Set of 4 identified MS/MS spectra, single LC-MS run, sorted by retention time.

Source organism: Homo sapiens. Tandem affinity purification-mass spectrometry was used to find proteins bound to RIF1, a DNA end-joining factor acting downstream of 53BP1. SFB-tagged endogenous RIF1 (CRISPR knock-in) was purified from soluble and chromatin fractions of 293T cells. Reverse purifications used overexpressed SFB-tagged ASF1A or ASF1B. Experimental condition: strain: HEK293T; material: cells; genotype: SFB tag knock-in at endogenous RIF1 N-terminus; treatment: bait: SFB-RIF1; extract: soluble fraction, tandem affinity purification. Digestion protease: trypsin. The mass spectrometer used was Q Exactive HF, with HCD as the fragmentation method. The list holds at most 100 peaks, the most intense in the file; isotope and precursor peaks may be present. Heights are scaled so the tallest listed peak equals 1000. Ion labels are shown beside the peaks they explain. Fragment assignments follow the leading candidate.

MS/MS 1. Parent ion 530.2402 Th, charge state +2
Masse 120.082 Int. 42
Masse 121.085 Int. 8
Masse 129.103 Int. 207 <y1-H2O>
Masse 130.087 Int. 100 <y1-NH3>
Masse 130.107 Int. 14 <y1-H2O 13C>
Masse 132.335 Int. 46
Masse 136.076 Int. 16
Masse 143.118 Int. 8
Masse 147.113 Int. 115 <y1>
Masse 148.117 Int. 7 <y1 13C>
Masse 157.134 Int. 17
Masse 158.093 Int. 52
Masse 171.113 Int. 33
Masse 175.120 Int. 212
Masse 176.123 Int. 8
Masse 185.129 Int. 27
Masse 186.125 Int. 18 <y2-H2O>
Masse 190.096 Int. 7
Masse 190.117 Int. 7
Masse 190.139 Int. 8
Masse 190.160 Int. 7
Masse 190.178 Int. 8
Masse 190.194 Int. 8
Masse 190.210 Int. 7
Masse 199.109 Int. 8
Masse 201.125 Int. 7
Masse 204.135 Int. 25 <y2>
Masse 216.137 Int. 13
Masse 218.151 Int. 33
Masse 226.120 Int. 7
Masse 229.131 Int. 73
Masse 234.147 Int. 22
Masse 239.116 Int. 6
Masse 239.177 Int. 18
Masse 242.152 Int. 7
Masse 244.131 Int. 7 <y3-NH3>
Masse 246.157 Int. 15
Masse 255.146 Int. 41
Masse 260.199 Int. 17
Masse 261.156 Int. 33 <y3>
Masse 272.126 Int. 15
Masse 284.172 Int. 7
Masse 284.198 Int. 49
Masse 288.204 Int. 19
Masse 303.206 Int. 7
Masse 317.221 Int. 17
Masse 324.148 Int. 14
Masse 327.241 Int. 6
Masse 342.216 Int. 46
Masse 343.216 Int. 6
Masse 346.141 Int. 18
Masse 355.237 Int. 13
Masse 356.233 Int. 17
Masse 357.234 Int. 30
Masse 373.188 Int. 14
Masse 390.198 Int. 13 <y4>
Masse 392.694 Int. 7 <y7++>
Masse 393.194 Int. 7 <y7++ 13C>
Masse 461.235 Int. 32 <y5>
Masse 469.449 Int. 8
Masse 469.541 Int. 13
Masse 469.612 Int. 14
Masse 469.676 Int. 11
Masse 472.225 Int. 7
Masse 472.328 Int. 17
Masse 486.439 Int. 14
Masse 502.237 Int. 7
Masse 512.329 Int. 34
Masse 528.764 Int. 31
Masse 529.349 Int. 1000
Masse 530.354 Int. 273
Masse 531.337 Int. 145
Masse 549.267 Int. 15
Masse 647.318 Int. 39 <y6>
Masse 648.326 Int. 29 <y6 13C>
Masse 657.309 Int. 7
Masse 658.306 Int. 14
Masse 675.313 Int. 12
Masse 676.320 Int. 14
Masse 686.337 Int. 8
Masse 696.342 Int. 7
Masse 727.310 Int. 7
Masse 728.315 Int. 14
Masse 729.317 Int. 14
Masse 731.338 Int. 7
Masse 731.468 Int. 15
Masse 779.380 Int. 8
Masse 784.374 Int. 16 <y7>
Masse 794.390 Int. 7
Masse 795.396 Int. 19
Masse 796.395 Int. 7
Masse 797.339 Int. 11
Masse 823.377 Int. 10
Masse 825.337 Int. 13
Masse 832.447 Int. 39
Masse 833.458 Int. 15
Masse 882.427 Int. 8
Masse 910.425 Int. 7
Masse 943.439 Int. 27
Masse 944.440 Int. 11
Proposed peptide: C[+71.0371]THWAEGGK
Match confidence: probable

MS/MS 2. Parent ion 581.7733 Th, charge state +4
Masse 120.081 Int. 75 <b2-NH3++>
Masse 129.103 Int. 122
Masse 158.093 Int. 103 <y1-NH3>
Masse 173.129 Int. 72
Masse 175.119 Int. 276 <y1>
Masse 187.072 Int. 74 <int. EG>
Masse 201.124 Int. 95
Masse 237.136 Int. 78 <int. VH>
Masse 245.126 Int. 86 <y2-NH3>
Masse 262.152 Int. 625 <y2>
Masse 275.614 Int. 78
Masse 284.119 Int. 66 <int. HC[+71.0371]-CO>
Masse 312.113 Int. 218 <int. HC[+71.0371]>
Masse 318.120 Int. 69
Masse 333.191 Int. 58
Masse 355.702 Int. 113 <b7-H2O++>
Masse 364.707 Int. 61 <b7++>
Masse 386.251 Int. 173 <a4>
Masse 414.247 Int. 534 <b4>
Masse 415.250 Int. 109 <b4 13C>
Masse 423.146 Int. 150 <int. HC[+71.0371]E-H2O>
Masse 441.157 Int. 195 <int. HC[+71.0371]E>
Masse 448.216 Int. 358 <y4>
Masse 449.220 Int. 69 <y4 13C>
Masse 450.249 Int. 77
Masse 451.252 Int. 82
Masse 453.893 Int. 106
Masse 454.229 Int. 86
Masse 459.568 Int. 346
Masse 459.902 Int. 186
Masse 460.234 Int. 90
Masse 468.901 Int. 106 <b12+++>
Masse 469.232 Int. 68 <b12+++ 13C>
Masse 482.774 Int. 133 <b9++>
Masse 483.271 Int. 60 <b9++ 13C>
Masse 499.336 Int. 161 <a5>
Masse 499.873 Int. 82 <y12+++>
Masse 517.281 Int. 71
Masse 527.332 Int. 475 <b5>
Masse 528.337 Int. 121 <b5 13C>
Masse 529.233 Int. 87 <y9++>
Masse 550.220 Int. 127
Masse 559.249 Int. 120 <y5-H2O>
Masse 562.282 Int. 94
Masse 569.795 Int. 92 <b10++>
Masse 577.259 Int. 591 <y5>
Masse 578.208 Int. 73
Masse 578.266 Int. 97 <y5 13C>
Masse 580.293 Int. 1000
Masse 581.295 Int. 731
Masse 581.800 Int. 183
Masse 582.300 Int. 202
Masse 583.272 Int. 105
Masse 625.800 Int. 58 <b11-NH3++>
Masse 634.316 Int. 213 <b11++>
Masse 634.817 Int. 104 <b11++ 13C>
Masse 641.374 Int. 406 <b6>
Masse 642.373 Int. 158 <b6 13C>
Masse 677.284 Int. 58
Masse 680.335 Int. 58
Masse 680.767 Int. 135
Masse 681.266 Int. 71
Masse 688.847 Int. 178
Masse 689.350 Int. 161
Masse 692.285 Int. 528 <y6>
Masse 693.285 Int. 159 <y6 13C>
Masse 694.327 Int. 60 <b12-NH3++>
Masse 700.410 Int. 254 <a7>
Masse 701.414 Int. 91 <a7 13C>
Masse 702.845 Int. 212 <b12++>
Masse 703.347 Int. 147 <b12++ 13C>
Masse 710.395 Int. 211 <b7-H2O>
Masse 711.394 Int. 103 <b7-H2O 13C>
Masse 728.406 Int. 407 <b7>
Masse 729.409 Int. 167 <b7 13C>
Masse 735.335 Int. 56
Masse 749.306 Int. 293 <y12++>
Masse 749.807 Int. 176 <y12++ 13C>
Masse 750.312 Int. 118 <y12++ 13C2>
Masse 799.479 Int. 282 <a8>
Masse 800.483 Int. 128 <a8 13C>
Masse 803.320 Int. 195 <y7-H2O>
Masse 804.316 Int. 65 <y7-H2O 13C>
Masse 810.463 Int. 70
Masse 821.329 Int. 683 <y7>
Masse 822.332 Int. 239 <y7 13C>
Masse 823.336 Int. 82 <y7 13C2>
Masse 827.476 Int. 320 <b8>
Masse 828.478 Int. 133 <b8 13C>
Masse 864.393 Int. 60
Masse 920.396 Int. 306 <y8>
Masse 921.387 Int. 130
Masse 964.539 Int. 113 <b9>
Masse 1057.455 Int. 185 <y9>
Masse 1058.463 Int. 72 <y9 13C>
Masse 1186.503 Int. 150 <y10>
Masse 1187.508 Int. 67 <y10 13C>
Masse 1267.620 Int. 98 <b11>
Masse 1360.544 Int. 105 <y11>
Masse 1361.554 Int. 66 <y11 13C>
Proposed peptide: RVSALNSVHC[+71.0371]EHVEDEGESR
Match confidence: probable

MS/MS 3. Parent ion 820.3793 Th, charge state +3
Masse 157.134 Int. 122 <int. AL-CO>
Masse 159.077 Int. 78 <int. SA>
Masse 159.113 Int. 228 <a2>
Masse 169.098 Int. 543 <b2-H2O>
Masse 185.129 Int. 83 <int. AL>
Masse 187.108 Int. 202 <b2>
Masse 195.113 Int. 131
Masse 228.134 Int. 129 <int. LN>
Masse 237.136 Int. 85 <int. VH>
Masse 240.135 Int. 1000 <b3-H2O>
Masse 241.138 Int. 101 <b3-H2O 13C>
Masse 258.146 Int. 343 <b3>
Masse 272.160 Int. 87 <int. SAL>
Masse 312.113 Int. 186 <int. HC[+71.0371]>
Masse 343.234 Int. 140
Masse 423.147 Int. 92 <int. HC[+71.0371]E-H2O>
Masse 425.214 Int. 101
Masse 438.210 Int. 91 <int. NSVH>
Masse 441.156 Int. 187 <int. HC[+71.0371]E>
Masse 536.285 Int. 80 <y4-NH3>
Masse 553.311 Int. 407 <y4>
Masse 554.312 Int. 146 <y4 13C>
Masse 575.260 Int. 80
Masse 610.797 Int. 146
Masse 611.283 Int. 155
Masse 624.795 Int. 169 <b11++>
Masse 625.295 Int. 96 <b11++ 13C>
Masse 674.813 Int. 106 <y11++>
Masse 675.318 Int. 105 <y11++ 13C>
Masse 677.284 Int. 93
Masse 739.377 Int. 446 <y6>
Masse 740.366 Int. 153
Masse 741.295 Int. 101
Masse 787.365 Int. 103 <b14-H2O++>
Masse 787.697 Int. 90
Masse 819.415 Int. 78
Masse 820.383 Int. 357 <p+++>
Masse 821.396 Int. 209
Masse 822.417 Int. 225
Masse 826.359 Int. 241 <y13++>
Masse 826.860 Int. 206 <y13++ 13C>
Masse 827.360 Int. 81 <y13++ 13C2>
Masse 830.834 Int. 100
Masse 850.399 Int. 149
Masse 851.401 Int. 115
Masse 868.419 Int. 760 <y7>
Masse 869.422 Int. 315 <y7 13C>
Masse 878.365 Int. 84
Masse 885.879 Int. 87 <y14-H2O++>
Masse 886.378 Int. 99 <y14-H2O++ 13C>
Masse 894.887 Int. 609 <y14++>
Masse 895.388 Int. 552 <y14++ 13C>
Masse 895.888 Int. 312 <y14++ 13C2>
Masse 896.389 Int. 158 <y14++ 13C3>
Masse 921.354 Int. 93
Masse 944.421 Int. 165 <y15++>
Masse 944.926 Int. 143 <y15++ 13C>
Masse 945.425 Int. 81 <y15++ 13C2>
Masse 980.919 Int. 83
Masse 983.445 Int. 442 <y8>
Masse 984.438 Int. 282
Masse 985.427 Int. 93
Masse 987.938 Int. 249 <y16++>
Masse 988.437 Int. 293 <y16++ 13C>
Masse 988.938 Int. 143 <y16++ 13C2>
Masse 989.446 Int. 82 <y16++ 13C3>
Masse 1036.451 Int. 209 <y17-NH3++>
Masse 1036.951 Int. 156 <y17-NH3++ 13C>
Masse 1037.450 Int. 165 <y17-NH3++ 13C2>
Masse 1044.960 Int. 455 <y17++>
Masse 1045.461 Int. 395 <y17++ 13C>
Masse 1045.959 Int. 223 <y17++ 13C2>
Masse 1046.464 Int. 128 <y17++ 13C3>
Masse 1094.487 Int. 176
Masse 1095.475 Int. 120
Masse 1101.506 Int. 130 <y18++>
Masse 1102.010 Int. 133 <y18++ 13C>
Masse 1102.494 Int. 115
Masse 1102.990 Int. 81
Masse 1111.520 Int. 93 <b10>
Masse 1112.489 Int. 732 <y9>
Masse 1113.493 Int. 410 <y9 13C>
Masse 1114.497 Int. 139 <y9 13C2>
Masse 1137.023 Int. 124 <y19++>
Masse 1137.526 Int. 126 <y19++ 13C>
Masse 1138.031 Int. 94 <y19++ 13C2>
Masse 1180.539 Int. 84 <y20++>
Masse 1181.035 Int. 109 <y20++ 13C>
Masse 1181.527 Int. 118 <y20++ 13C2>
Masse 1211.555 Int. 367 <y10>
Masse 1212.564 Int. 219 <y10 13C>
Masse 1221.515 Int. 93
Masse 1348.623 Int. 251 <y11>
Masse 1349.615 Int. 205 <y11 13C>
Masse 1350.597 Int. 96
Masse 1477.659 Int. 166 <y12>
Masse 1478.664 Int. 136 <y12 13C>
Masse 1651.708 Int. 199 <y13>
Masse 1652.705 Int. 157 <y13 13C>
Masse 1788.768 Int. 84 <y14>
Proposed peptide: VSALNSVHC[+71.0371]EHVEDEGESRYK
Match confidence: probable

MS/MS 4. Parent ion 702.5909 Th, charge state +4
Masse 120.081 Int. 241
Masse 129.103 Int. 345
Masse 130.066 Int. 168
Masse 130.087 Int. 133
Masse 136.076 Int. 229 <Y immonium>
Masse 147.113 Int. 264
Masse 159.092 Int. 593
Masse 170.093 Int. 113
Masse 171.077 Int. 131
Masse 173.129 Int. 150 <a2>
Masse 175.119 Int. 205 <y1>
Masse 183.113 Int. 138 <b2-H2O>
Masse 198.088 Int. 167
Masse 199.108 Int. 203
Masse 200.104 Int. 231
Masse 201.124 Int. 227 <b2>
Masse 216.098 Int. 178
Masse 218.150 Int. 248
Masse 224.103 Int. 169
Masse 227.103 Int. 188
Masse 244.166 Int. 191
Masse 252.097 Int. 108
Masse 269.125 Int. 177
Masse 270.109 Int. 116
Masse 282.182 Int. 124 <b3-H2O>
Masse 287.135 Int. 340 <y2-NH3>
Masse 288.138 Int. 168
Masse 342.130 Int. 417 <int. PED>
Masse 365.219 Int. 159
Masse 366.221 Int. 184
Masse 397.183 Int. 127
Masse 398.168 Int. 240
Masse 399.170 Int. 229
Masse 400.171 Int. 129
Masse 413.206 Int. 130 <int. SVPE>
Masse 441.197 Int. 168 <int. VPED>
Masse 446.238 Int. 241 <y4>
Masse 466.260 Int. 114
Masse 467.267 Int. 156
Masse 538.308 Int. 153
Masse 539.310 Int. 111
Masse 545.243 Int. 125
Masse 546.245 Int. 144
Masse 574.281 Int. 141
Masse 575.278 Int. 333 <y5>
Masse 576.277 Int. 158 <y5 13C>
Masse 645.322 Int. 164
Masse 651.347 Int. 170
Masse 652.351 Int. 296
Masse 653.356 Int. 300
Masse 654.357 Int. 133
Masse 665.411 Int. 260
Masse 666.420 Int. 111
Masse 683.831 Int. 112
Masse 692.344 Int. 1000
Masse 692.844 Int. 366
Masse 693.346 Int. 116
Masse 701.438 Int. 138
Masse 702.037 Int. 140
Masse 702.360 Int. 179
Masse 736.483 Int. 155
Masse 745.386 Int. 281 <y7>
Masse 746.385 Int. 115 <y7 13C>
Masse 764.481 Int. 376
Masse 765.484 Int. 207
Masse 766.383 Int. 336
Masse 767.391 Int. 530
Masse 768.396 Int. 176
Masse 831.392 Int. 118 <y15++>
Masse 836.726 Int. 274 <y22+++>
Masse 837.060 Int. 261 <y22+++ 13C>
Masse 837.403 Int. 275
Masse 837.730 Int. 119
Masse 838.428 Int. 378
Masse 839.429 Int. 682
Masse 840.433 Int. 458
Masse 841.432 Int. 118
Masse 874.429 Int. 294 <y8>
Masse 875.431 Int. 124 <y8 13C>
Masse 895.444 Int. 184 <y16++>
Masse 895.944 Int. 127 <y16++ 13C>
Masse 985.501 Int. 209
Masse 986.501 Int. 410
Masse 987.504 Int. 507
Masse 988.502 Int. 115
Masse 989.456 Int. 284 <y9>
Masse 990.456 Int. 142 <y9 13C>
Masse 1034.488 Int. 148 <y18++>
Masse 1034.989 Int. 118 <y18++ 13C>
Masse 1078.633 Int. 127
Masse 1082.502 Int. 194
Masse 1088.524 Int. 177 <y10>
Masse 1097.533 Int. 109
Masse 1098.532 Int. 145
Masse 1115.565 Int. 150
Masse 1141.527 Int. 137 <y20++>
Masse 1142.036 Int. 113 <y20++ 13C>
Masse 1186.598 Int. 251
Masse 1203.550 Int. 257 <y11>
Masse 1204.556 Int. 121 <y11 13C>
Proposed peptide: ISVPEDVYDKGC[+71.0371]VKDVDEGLEAAER
Match confidence: probable
Likely interfering peptide: RIPVQAVWAGWGHASENPK (3+, m/z 701.70): y1 (147.113); y2 (244.166); y5 (574.281); y6 (645.322); b6 (665.411); b7 (764.481); y10 (1082.502)